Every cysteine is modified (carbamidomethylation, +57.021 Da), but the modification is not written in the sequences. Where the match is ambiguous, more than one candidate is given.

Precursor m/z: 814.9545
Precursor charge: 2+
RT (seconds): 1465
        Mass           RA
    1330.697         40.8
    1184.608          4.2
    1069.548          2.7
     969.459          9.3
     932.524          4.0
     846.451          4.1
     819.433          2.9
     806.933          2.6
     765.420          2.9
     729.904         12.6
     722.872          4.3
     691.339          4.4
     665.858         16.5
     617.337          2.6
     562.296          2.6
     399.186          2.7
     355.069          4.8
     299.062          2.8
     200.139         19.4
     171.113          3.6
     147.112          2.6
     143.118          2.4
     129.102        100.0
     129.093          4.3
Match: VAKPSDVLKEGQMVK
Confidence: 99%
Next best: n/a
Modified residues: none; Elemental formula: C71H125N19O22S; Calculated mass: 1627.8967 Da; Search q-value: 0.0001; Residues whose order the peaks leave open: S5-V7, G11-V14
Labelled peaks: 147.112 -> y1 | 562.296 -> y5 | 691.339 -> y6 | 819.433 -> y7 | 932.524 -> y8 | 617.337 -> y11^2 | 1330.697 -> y12 | 665.858 -> y12^2 | 729.904 -> y13^2 | 765.420 -> y14^2 | 171.113 -> b2 | 129.102 -> y1-H2O | 143.118 -> a2 | 399.186 -> internal-PSDV

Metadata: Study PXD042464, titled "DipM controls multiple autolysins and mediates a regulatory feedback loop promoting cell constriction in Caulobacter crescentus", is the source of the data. Source species: Caulobacter vibrioides. Sample details: strain: NA1000 derivative; material: cells; extract: anti-FLAG co-immunoprecipitation after formaldehyde crosslinking. Proteolysis: trypsin. Instrument and fragmentation method: Q Exactive Plus, HCD.